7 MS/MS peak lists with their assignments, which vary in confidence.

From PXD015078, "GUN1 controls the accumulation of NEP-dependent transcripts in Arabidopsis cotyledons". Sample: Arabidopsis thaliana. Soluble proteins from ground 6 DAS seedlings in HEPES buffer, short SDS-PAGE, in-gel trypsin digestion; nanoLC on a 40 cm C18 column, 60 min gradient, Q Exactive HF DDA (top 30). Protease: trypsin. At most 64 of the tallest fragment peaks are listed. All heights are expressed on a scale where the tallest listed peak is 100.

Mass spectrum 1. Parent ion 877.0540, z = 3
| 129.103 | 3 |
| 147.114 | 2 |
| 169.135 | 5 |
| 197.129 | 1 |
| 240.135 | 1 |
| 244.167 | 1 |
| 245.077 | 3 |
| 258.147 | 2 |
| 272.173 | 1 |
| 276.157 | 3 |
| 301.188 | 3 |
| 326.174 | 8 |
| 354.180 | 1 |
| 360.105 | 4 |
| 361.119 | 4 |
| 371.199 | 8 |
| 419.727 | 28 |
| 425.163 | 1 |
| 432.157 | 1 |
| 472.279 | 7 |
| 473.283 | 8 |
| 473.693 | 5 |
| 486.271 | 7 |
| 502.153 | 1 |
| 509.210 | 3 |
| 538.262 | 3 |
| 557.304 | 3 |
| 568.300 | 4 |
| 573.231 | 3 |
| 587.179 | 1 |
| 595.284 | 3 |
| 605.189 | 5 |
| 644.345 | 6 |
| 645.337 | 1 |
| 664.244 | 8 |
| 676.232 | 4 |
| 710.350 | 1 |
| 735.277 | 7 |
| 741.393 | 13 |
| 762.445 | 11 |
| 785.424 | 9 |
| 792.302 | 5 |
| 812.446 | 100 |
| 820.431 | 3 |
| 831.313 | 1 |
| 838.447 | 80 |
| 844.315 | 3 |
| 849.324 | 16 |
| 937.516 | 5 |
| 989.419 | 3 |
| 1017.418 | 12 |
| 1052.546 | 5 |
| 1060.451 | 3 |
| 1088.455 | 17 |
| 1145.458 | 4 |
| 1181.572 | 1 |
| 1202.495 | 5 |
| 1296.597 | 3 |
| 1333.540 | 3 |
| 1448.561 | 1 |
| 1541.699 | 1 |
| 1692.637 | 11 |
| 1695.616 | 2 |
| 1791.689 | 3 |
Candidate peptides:
  M[Oxidation]YQGGE[Dehydrated]AGGPAAGGMDEDVPPSAGGAGPK (confidence 0.80)
  other (confidence 0.20)
Matched peaks:
| 129.103 | 3 | y1-H2O
| 147.114 | 2 | y1
| 169.135 | 5 | internal-VP-CO
| 197.129 | 1 | internal-VP
| 240.135 | 1 | internal-PAA
| 244.167 | 1 | y2
| 245.077 | 3 | internal-DE
| 258.147 | 2 | ?
| 272.173 | 1 | ?
| 276.157 | 3 | ?
| 301.188 | 3 | y3
| 326.174 | 8 | ?
| 354.180 | 1 | internal-PAAGG
| 360.105 | 4 | internal-DED
| 361.119 | 4 | internal-GGMD
| 371.199 | 8 | y9++
| 419.727 | 28 | y10++
| 425.163 | 1 | ?
| 432.157 | 1 | ?
| 472.279 | 7 | ?
| 473.283 | 8 | ?
| 473.693 | 5 | ?
| 486.271 | 7 | y6
| 502.153 | 1 | ?
| 509.210 | 3 | ?
| 538.262 | 3 | ?
| 557.304 | 3 | y7
| 568.300 | 4 | ?
| 573.231 | 3 | ?
| 587.179 | 1 | ?
| 595.284 | 3 | ?
| 605.189 | 5 | ?
| 644.345 | 6 | y8
| 645.337 | 1 | ?
| 664.244 | 8 | b6
| 676.232 | 4 | ?
| 710.350 | 1 | ?
| 735.277 | 7 | b7
| 741.393 | 13 | y9
| 762.445 | 11 | ?
| 785.424 | 9 | ?
| 792.302 | 5 | b8
| 812.446 | 100 | ?
| 820.431 | 3 | y10-H2O
| 831.313 | 1 | b9-H2O
| 838.447 | 80 | y10
| 844.315 | 3 | ?
| 849.324 | 16 | b9
| 937.516 | 5 | y11
| 989.419 | 3 | a11
| 1017.418 | 12 | b11
| 1052.546 | 5 | y12
| 1060.451 | 3 | a12
| 1088.455 | 17 | b12
| 1145.458 | 4 | b13
| 1181.572 | 1 | y13
| 1202.495 | 5 | b14
| 1296.597 | 3 | y14
| 1333.540 | 3 | b15
| 1448.561 | 1 | b16
| 1541.699 | 1 | y17
| 1692.637 | 11 | b18
| 1695.616 | 2 | ?
| 1791.689 | 3 | b19

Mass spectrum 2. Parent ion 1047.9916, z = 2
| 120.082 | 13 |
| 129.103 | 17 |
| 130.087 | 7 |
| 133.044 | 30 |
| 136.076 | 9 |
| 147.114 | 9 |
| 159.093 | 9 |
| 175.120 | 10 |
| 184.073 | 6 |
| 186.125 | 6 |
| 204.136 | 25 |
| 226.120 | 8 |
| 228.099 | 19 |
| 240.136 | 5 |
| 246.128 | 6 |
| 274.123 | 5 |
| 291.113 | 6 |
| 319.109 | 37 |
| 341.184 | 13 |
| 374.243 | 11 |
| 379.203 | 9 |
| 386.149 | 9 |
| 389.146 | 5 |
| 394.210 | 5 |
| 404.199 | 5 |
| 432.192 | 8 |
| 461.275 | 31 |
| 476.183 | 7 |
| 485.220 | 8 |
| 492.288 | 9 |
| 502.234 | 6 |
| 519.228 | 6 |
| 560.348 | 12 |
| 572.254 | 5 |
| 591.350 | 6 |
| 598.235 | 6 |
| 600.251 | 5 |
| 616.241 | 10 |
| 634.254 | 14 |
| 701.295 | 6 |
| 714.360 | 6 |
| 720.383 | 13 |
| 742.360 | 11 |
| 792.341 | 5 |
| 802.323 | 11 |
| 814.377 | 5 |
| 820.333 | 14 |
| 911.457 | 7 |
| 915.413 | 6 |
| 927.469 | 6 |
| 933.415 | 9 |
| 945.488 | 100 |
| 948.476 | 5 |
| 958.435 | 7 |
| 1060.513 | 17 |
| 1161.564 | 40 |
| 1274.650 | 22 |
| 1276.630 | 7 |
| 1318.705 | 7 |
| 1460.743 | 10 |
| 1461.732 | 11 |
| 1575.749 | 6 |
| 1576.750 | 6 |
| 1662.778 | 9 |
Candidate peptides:
  TGC[Carbamidomethyl]LSDWITDPQC[Carbamidomethyl]VSGIGK with an M+1 precursor (confidence 0.99)
Elemental formula: C88H140N24O31S2; Calculated mass: 2092.9558 Da
Matched peaks:
| 120.082 | 13 | ?
| 129.103 | 17 | y1-H2O
| 130.087 | 7 | y1-NH3
| 133.044 | 30 | imm(C(cam))
| 136.076 | 9 | ?
| 147.114 | 9 | y1
| 159.093 | 9 | imm(W)
| 175.120 | 10 | ?
| 184.073 | 6 | ?
| 186.125 | 6 | y2-H2O
| 204.136 | 25 | y2
| 226.120 | 8 | internal-PQ
| 228.099 | 19 | ?
| 240.136 | 5 | ?
| 246.128 | 6 | internal-C[Carbamidomethyl]L-CO
| 274.123 | 5 | internal-C[Carbamidomethyl]L
| 291.113 | 6 | a3
| 319.109 | 37 | b3
| 341.184 | 13 | ?
| 374.243 | 11 | y4
| 379.203 | 9 | ?
| 386.149 | 9 | internal-PQC[Carbamidomethyl]
| 389.146 | 5 | internal-SDW
| 394.210 | 5 | ?
| 404.199 | 5 | a4
| 432.192 | 8 | b4
| 461.275 | 31 | y5
| 476.183 | 7 | internal-C[Carbamidomethyl]LSD
| 485.220 | 8 | internal-PQC[Carbamidomethyl]V
| 492.288 | 9 | ?
| 502.234 | 6 | internal-LSDW
| 519.228 | 6 | b5
| 560.348 | 12 | y6
| 572.254 | 5 | internal-PQC[Carbamidomethyl]VS
| 591.350 | 6 | ?
| 598.235 | 6 | ?
| 600.251 | 5 | ?
| 616.241 | 10 | b6-H2O
| 634.254 | 14 | b6
| 701.295 | 6 | ?
| 714.360 | 6 | ?
| 720.383 | 13 | y7
| 742.360 | 11 | ?
| 792.341 | 5 | a7
| 802.323 | 11 | b7-H2O
| 814.377 | 5 | ?
| 820.333 | 14 | b7
| 911.457 | 7 | ?
| 915.413 | 6 | b8-H2O
| 927.469 | 6 | y9-H2O
| 933.415 | 9 | b8
| 945.488 | 100 | y9
| 948.476 | 5 | ?
| 958.435 | 7 | ?
| 1060.513 | 17 | y10
| 1161.564 | 40 | y11
| 1274.650 | 22 | y12
| 1276.630 | 7 | ?
| 1318.705 | 7 | ?
| 1460.743 | 10 | y13
| 1461.732 | 11 | ?
| 1575.749 | 6 | y14
| 1576.750 | 6 | y14 M+1
| 1662.778 | 9 | y15

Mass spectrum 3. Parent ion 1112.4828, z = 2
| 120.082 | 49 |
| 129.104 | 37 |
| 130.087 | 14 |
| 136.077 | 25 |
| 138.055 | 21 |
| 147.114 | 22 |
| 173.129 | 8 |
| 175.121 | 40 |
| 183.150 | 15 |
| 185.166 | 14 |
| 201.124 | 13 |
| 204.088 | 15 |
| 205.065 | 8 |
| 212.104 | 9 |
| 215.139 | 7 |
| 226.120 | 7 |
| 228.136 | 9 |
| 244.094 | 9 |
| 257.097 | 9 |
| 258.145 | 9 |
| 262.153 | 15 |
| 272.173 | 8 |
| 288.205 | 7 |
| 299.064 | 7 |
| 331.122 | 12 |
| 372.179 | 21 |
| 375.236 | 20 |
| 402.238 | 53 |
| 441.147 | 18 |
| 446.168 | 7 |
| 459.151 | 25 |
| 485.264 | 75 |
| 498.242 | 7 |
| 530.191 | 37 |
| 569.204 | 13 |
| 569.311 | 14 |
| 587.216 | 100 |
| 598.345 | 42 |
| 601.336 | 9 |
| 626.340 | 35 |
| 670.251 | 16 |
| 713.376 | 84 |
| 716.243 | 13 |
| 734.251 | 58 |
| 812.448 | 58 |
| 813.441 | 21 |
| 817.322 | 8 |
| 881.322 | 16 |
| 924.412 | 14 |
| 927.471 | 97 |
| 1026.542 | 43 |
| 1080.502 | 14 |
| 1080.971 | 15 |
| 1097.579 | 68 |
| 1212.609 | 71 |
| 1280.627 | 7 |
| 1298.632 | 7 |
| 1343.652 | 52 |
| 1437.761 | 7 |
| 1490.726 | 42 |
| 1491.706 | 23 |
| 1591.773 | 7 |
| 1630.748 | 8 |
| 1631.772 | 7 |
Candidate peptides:
  C[Pyro-carbamidomethyl]LSDAGM[Oxidation]FMDAVDVSGGHSLR (confidence 0.75)
  other (confidence 0.25)
Matched peaks:
| 120.082 | 49 | imm(F)
| 129.104 | 37 | ?
| 130.087 | 14 | ?
| 136.077 | 25 | ?
| 138.055 | 21 | ?
| 147.114 | 22 | ?
| 173.129 | 8 | internal-LS-CO
| 175.121 | 40 | y1
| 183.150 | 15 | ?
| 185.166 | 14 | ?
| 201.124 | 13 | internal-LS
| 204.088 | 15 | ?
| 205.065 | 8 | internal-GM[Oxidation]
| 212.104 | 9 | ?
| 215.139 | 7 | ?
| 226.120 | 7 | ?
| 228.136 | 9 | ?
| 244.094 | 9 | internal-DAG
| 257.097 | 9 | b2
| 258.145 | 9 | ?
| 262.153 | 15 | ?
| 272.173 | 8 | ?
| 288.205 | 7 | y2
| 299.064 | 7 | ?
| 331.122 | 12 | ?
| 372.179 | 21 | ?
| 375.236 | 20 | y3
| 402.238 | 53 | ?
| 441.147 | 18 | b4-H2O
| 446.168 | 7 | ?
| 459.151 | 25 | b4
| 485.264 | 75 | ?
| 498.242 | 7 | ?
| 530.191 | 37 | b5
| 569.204 | 13 | b6-H2O
| 569.311 | 14 | y5
| 587.216 | 100 | b6
| 598.345 | 42 | ?
| 601.336 | 9 | ?
| 626.340 | 35 | y6
| 670.251 | 16 | b7-CH4SO
| 713.376 | 84 | y7
| 716.243 | 13 | b7-H2O
| 734.251 | 58 | b7
| 812.448 | 58 | y8
| 813.441 | 21 | ?
| 817.322 | 8 | b8-CH4SO
| 881.322 | 16 | b8
| 924.412 | 14 | ?
| 927.471 | 97 | y9
| 1026.542 | 43 | y10
| 1080.502 | 14 | ?
| 1080.971 | 15 | ?
| 1097.579 | 68 | y11
| 1212.609 | 71 | y12
| 1280.627 | 7 | ?
| 1298.632 | 7 | ?
| 1343.652 | 52 | y13
| 1437.761 | 7 | ?
| 1490.726 | 42 | y14
| 1491.706 | 23 | ?
| 1591.773 | 7 | ?
| 1630.748 | 8 | ?
| 1631.772 | 7 | ?

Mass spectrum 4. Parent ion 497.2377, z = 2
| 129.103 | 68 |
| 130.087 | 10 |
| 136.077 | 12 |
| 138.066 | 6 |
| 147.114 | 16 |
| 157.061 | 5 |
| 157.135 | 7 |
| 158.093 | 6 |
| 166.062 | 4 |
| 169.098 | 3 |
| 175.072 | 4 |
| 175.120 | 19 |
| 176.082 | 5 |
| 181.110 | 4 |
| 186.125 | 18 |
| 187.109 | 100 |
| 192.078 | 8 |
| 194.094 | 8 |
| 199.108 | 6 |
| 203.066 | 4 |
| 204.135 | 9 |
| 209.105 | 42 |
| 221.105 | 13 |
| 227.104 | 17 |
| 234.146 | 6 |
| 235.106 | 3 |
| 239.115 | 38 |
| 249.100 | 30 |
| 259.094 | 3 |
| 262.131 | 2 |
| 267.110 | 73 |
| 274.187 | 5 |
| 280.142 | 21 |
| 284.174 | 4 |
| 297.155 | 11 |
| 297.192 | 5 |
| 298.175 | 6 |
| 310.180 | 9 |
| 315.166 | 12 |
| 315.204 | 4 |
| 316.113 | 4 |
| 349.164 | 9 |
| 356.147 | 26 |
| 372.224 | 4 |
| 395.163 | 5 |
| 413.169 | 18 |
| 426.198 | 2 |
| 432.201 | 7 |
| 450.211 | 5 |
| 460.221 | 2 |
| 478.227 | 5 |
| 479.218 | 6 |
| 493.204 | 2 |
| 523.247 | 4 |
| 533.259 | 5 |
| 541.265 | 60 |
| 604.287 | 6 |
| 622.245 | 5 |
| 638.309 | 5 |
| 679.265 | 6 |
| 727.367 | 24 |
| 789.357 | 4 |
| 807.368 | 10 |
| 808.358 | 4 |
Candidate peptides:
  HEPEEGKPA (confidence 0.98)
Elemental formula: C42H64N12O16; Calculated mass: 992.4563 Da; Source protein: 14-3-3-like protein GF14 nu (GRF7, Q96300)
Matched peaks:
| 129.103 | 68 | ?
| 130.087 | 10 | ?
| 136.077 | 12 | ?
| 138.066 | 6 | ?
| 147.114 | 16 | ?
| 157.061 | 5 | ?
| 157.135 | 7 | ?
| 158.093 | 6 | ?
| 166.062 | 4 | ?
| 169.098 | 3 | y2-H2O
| 175.072 | 4 | ?
| 175.120 | 19 | ?
| 176.082 | 5 | ?
| 181.110 | 4 | ?
| 186.125 | 18 | ?
| 187.109 | 100 | y2
| 192.078 | 8 | ?
| 194.094 | 8 | ?
| 199.108 | 6 | ?
| 203.066 | 4 | ?
| 204.135 | 9 | ?
| 209.105 | 42 | ?
| 221.105 | 13 | ?
| 227.104 | 17 | ?
| 234.146 | 6 | ?
| 235.106 | 3 | ?
| 239.115 | 38 | a2
| 249.100 | 30 | b2-H2O
| 259.094 | 3 | ?
| 262.131 | 2 | ?
| 267.110 | 73 | b2
| 274.187 | 5 | ?
| 280.142 | 21 | ?
| 284.174 | 4 | ?
| 297.155 | 11 | internal-EGK-H2O
| 297.192 | 5 | y3-H2O
| 298.175 | 6 | y3-NH3
| 310.180 | 9 | ?
| 315.166 | 12 | internal-EGK
| 315.204 | 4 | y3
| 316.113 | 4 | internal-EEG
| 349.164 | 9 | ?
| 356.147 | 26 | internal-EPE
| 372.224 | 4 | y4
| 395.163 | 5 | ?
| 413.169 | 18 | internal-PEEG
| 426.198 | 2 | ?
| 432.201 | 7 | ?
| 450.211 | 5 | ?
| 460.221 | 2 | ?
| 478.227 | 5 | ?
| 479.218 | 6 | ?
| 493.204 | 2 | b4
| 523.247 | 4 | ?
| 533.259 | 5 | ?
| 541.265 | 60 | internal-PEEGK
| 604.287 | 6 | ?
| 622.245 | 5 | b5
| 638.309 | 5 | ?
| 679.265 | 6 | b6
| 727.367 | 24 | y7
| 789.357 | 4 | b7-H2O
| 807.368 | 10 | b7
| 808.358 | 4 | ?

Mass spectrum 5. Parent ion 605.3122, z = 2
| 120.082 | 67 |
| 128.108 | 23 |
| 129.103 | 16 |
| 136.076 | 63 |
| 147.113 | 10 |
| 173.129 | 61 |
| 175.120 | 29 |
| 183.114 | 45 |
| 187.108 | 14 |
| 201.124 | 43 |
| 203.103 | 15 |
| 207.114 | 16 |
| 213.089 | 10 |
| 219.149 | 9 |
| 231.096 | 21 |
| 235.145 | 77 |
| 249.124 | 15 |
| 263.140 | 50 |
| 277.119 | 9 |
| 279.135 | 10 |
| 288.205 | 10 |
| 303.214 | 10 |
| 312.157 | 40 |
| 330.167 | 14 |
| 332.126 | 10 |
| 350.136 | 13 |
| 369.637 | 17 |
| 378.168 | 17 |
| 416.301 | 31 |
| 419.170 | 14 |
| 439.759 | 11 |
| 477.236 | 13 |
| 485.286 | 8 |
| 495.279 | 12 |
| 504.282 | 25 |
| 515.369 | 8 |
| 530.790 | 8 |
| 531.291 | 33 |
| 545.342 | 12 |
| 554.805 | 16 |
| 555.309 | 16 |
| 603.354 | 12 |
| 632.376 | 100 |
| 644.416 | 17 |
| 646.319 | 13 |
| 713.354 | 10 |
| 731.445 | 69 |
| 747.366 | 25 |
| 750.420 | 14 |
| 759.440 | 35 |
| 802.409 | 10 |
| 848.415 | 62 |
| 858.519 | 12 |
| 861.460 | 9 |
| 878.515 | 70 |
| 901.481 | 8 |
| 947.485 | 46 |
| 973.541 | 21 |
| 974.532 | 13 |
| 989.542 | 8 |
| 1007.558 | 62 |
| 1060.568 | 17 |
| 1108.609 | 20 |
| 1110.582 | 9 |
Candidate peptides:
  VYVTTDGS[Formyl]AIR (confidence 0.85)
  other (confidence 0.15)
Elemental formula: C52H84N14O19; Calculated mass: 1208.6037 Da
Matched peaks:
| 120.082 | 67 | ?
| 128.108 | 23 | ?
| 129.103 | 16 | ?
| 136.076 | 63 | imm(Y)
| 147.113 | 10 | ?
| 173.129 | 61 | ?
| 175.120 | 29 | y1
| 183.114 | 45 | ?
| 187.108 | 14 | ?
| 201.124 | 43 | ?
| 203.103 | 15 | ?
| 207.114 | 16 | ?
| 213.089 | 10 | ?
| 219.149 | 9 | ?
| 231.096 | 21 | ?
| 235.145 | 77 | a2
| 249.124 | 15 | ?
| 263.140 | 50 | b2
| 277.119 | 9 | ?
| 279.135 | 10 | ?
| 288.205 | 10 | y2
| 303.214 | 10 | ?
| 312.157 | 40 | ?
| 330.167 | 14 | ?
| 332.126 | 10 | ?
| 350.136 | 13 | ?
| 369.637 | 17 | ?
| 378.168 | 17 | ?
| 416.301 | 31 | ?
| 419.170 | 14 | ?
| 439.759 | 11 | ?
| 477.236 | 13 | ?
| 485.286 | 8 | ?
| 495.279 | 12 | ?
| 504.282 | 25 | ?
| 515.369 | 8 | ?
| 530.790 | 8 | ?
| 531.291 | 33 | y5
| 545.342 | 12 | ?
| 554.805 | 16 | ?
| 555.309 | 16 | ?
| 603.354 | 12 | ?
| 632.376 | 100 | ?
| 644.416 | 17 | ?
| 646.319 | 13 | y6
| 713.354 | 10 | ?
| 731.445 | 69 | ?
| 747.366 | 25 | y7
| 750.420 | 14 | ?
| 759.440 | 35 | ?
| 802.409 | 10 | ?
| 848.415 | 62 | y8
| 858.519 | 12 | ?
| 861.460 | 9 | ?
| 878.515 | 70 | ?
| 901.481 | 8 | ?
| 947.485 | 46 | y9
| 973.541 | 21 | ?
| 974.532 | 13 | ?
| 989.542 | 8 | ?
| 1007.558 | 62 | ?
| 1060.568 | 17 | ?
| 1108.609 | 20 | ?
| 1110.582 | 9 | ?

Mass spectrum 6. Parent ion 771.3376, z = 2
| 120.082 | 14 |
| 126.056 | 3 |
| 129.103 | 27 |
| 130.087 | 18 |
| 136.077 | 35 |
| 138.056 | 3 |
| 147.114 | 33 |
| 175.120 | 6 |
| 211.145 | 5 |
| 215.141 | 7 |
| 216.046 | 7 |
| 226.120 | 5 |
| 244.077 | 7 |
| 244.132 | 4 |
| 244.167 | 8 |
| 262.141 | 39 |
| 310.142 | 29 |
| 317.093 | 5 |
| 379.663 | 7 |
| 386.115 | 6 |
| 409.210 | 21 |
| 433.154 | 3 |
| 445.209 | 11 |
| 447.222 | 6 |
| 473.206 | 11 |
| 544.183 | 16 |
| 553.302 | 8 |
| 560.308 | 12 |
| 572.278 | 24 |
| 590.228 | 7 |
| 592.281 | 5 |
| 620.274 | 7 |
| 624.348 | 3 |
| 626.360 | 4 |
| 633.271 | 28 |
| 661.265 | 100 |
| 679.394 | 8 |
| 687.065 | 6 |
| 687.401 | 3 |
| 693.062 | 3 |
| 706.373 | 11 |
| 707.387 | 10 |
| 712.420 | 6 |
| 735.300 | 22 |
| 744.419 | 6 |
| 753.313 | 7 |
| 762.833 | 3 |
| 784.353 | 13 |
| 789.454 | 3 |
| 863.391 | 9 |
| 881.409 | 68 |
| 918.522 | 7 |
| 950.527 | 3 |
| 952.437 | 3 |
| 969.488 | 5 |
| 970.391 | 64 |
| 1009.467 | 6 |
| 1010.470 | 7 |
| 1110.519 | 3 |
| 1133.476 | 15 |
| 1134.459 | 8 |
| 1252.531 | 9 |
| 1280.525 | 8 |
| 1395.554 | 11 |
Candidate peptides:
  M[Oxidation]NTS[Dehydrated]TGAPPDYFDK (confidence 0.40)
  M[Oxidation]NT[Dehydrated]STGAPPDYFDK (confidence 0.40)
  other (confidence 0.20)
Too few site-determining ions to place the modification firmly.
Matched peaks, taking the likeliest candidate:
| 120.082 | 14 | imm(F)
| 126.056 | 3 | ?
| 129.103 | 27 | y1-H2O
| 130.087 | 18 | y1-NH3
| 136.077 | 35 | imm(Y)
| 138.056 | 3 | ?
| 147.114 | 33 | y1
| 175.120 | 6 | ?
| 211.145 | 5 | ?
| 215.141 | 7 | ?
| 216.046 | 7 | ?
| 226.120 | 5 | internal-GAP
| 244.077 | 7 | b2-H2O
| 244.132 | 4 | y2-H2O
| 244.167 | 8 | ?
| 262.141 | 39 | y2
| 310.142 | 29 | internal-PPD
| 317.093 | 5 | ?
| 379.663 | 7 | ?
| 386.115 | 6 | ?
| 409.210 | 21 | y3
| 433.154 | 3 | ?
| 445.209 | 11 | ?
| 447.222 | 6 | ?
| 473.206 | 11 | internal-PPDY
| 544.183 | 16 | ?
| 553.302 | 8 | ?
| 560.308 | 12 | ?
| 572.278 | 24 | y4
| 590.228 | 7 | b6
| 592.281 | 5 | ?
| 620.274 | 7 | internal-PPDYF
| 624.348 | 3 | ?
| 626.360 | 4 | ?
| 633.271 | 28 | a7
| 661.265 | 100 | b7
| 679.394 | 8 | ?
| 687.065 | 6 | ?
| 687.401 | 3 | ?
| 693.062 | 3 | ?
| 706.373 | 11 | ?
| 707.387 | 10 | ?
| 712.420 | 6 | ?
| 735.300 | 22 | internal-PPDYFD
| 744.419 | 6 | ?
| 753.313 | 7 | ?
| 762.833 | 3 | parent-NH3++
| 784.353 | 13 | y6
| 789.454 | 3 | ?
| 863.391 | 9 | y7-H2O
| 881.409 | 68 | y7
| 918.522 | 7 | ?
| 950.527 | 3 | ?
| 952.437 | 3 | y8
| 969.488 | 5 | ?
| 970.391 | 64 | b10
| 1009.467 | 6 | y9
| 1010.470 | 7 | y9 M+1
| 1110.519 | 3 | y10
| 1133.476 | 15 | b11
| 1134.459 | 8 | ?
| 1252.531 | 9 | a12
| 1280.525 | 8 | b12
| 1395.554 | 11 | b13

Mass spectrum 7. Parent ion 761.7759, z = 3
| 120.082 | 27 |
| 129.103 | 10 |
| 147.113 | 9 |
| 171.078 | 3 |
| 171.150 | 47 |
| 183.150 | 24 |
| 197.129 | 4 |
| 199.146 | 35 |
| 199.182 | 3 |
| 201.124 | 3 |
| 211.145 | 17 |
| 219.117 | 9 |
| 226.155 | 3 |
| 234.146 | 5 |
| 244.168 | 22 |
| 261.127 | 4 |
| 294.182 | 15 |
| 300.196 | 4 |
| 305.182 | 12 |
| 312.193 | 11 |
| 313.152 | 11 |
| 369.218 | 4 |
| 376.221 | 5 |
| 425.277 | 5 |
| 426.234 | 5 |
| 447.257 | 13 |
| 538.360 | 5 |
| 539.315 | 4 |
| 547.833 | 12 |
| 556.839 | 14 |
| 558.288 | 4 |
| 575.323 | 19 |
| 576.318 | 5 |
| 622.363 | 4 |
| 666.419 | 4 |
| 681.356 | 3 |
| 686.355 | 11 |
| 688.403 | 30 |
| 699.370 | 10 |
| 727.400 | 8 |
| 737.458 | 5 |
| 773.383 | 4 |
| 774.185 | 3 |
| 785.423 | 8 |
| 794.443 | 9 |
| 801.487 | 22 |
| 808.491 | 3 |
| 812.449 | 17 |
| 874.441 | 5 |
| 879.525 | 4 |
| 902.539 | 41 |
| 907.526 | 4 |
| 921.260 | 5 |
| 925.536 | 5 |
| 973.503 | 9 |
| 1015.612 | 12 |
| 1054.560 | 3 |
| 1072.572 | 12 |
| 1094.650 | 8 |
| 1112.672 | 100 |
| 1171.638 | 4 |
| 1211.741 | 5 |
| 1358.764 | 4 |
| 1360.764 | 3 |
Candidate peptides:
  VVTSPSQLLM[Oxidation]VPLTLIQAAASK (confidence 0.99)
Elemental formula: C102H179N25O31S; Calculated mass: 2282.2920 Da
Matched peaks:
| 120.082 | 27 | ?
| 129.103 | 10 | y1-H2O
| 147.113 | 9 | y1
| 171.078 | 3 | ?
| 171.150 | 47 | a2
| 183.150 | 24 | internal-PL-CO
| 197.129 | 4 | internal-VP
| 199.146 | 35 | b2
| 199.182 | 3 | ?
| 201.124 | 3 | internal-VT
| 211.145 | 17 | internal-PL
| 219.117 | 9 | ?
| 226.155 | 3 | ?
| 234.146 | 5 | y2
| 244.168 | 22 | ?
| 261.127 | 4 | internal-LM[Oxidation]
| 294.182 | 15 | internal-PLT-H2O
| 300.196 | 4 | b3
| 305.182 | 12 | y3
| 312.193 | 11 | internal-PLT
| 313.152 | 11 | internal-PSQ
| 369.218 | 4 | b4-H2O
| 376.221 | 5 | y4
| 425.277 | 5 | internal-PLTL
| 426.234 | 5 | internal-PSQL
| 447.257 | 13 | y5
| 538.360 | 5 | internal-PLTLI
| 539.315 | 4 | ?
| 547.833 | 12 | y11-H2O++
| 556.839 | 14 | y11++
| 558.288 | 4 | y6-NH3
| 575.323 | 19 | y6
| 576.318 | 5 | ?
| 622.363 | 4 | ?
| 666.419 | 4 | internal-PLTLIQ
| 681.356 | 3 | b7-H2O
| 686.355 | 11 | internal-PSQLLM[Oxidation]
| 688.403 | 30 | y7
| 699.370 | 10 | b7
| 727.400 | 8 | ?
| 737.458 | 5 | ?
| 773.383 | 4 | ?
| 774.185 | 3 | ?
| 785.423 | 8 | ?
| 794.443 | 9 | b8-H2O
| 801.487 | 22 | y8
| 808.491 | 3 | ?
| 812.449 | 17 | b8
| 874.441 | 5 | ?
| 879.525 | 4 | ?
| 902.539 | 41 | y9
| 907.526 | 4 | b9-H2O
| 921.260 | 5 | ?
| 925.536 | 5 | b9
| 973.503 | 9 | ?
| 1015.612 | 12 | y10
| 1054.560 | 3 | b10-H2O
| 1072.572 | 12 | b10
| 1094.650 | 8 | y11-H2O
| 1112.672 | 100 | y11
| 1171.638 | 4 | b11
| 1211.741 | 5 | y12
| 1358.764 | 4 | y13
| 1360.764 | 3 | ?